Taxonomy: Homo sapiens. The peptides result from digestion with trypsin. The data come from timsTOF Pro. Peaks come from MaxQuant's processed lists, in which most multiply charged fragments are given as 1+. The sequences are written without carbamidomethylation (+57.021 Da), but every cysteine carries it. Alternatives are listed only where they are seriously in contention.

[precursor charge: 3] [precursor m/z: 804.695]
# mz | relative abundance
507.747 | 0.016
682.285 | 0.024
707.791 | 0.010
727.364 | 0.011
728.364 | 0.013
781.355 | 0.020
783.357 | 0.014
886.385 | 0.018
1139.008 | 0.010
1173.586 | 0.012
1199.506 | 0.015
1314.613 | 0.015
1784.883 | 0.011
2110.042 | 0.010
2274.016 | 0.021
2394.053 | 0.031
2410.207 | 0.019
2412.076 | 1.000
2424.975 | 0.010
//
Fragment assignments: y7 = 886.39, y8(2+) = 507.75, y10 = 1314.61, b7 = 682.29, b8 = 781.36, b14-H2O(2+) = 783.36, prec = 2412.08
Assignment: HGTDDGVVWMNWKGSWYSMR
Posterior probability: 90%
Formula: C108H150N30O30S2; Monoisotopic mass: 2411.0576 Da; Intensity explained: 86%; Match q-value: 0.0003; Measured neutral mass: 2411.063 Da